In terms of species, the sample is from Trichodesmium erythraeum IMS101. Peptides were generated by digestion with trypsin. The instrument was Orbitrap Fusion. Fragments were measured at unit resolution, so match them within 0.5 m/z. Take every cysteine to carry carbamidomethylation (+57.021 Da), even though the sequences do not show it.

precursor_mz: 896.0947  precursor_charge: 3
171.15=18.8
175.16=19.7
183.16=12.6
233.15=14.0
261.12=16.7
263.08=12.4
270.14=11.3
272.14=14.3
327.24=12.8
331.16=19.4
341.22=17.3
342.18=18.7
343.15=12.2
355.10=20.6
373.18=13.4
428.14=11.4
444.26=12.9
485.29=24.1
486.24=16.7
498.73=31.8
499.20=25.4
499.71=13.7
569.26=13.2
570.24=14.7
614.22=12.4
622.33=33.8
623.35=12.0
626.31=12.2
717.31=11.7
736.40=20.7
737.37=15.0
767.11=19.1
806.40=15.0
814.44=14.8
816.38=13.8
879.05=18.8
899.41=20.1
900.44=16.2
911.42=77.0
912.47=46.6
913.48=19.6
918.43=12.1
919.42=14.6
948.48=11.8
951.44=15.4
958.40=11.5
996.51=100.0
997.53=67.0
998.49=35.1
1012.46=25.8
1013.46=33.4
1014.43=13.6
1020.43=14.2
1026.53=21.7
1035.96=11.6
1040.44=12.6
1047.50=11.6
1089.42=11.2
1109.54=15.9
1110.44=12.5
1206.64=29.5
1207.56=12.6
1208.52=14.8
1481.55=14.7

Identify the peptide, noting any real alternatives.
EENFFAHTLFDEPLPYNHGGPVR
ID confidence: 99%

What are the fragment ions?
mz,ion
175.16,y1
428.14,y4
485.29,y5
622.33,y6
736.40,y7
899.41,y8
996.51,y9
498.73,y9(2+)
1109.54,y10
1206.64,y11
373.18,b3
1089.42,b9
355.10,b3-18
958.40,b8-18
623.35,y6 iso1
997.53,y9 iso1
1110.44,y10 iso1
1207.56,y11 iso1

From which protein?
Oxidoreductase, molybdopterin binding (Tery_2603, Q111M6), residues 127 to 149.